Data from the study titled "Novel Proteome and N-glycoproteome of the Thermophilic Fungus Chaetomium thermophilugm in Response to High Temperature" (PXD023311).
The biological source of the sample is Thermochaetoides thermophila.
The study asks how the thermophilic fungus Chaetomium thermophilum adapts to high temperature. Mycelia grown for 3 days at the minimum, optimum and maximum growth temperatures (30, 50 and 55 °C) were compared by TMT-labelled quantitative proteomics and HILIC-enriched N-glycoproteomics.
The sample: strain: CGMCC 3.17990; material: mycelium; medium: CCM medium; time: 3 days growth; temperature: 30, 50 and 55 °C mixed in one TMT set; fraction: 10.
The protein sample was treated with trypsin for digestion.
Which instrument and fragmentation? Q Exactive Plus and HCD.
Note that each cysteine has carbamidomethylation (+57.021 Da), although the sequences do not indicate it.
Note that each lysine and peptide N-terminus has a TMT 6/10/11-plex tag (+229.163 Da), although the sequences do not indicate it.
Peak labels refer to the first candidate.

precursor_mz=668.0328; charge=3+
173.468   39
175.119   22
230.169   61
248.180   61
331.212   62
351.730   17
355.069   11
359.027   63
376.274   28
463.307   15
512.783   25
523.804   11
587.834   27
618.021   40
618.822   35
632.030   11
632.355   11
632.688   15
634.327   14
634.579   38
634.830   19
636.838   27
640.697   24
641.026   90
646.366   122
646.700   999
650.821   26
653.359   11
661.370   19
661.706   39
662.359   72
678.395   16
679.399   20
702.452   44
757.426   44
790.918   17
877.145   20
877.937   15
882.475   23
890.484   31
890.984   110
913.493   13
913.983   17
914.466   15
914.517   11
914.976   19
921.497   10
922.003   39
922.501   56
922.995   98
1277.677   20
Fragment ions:
376.27 → y1 +K
331.21 → y3++ +RE
512.78 → y6++ +FTD
650.82 → y8++ +M[+15.9949]E
702.45 → b2 +KD
351.73 → b2++
618.82 → y8-CH4SO++
1277.68 → b7-CH4SO
646.70 → prec-CH4SO+++
662.36 → prec-NH3+++
230.17 → whole tag
Possible sequences:
- KDM[+15.9949]EFTDREK (90%)
Mods: oxidation on M3
Molecular formula: C78[13C]12H147N18[15N]3O27S
Theoretical neutral mass: 2001.0810 Da
Mass error: -2.2 ppm
Cleavages seen: 4 of 9
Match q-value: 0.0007
Protein: coproporphyrinogen oxidase (CTHT_0005000, G0RY10)
Location: 257-266
Neutral mass: 2001.077 Da
Order not shown by the fragments: K1-D2, M3-E4, F5-D7, R8-E9